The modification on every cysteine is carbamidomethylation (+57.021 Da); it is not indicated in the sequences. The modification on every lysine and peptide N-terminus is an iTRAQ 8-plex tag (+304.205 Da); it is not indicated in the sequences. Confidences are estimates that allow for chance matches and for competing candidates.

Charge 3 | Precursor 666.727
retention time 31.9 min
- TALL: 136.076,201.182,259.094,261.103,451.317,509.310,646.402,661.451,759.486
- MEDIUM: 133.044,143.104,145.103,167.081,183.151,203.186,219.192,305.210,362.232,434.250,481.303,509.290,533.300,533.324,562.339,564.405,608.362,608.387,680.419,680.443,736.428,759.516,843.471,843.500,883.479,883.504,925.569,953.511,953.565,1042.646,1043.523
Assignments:
451.317 → y1 +K
680.419 → y3 +TQ
843.500 → y4 +Y
434.250 → b1 +E
533.324 → b2 +V
646.402 → b3 +I
759.486 → b4 +L
1042.646 → b7 +PSV
562.339 → y2-NH3
925.569 → b6-H2O
136.076 → Imm-Y
305.210 → tag ion
Potential peptides:
1) EVILPSVIYTQK | 99%
Modified residues: only the fixed ones; Monoisotopic mass: 1997.2022 Da; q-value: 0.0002; Source protein: W2 domain-containing protein (Ahy_A09g043915, A0A445BJG7); Position in protein: 101-112; Organism: Arachis hypogaea; Measured neutral mass: 1997.159 Da; Residues whose order the peaks leave open: P5-V7, T10-Q11

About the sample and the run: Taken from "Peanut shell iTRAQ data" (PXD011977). The sample was prepared from Arachis hypogaea. Conditions of this sample: run type: fraction series; material: shell; extract: high-pH reversed-phase peptide fraction; itraq channels: mixed treatment conditions. Protease for the digest: trypsin. Measurements were performed with TripleTOF 5600 as the instrument.